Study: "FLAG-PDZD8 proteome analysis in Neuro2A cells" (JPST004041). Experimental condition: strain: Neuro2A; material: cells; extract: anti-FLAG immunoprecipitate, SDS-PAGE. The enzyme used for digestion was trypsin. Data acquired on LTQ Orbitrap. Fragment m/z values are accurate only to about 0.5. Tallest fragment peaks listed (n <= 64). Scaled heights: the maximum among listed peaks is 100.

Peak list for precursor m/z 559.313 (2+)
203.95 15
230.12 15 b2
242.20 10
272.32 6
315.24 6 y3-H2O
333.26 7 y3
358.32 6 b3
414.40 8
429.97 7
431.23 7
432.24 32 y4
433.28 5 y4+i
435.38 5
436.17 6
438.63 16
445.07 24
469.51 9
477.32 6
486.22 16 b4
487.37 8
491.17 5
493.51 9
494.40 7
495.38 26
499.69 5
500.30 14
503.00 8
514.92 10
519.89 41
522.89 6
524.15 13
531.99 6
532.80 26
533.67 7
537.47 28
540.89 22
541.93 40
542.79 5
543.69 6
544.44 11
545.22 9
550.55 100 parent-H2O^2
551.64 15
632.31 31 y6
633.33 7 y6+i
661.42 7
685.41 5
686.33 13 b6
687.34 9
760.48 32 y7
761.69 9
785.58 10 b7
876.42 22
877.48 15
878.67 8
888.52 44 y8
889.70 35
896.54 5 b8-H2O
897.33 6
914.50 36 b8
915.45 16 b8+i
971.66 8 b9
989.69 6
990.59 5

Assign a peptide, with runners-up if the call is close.
- TQKKAEVEGK: 0.99

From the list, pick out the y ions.
y3, y4, y6, y7 and y8.

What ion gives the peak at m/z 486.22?
That's b4 at m/z 486.22, in other words the first 4 residues (TQKK), charge 1+.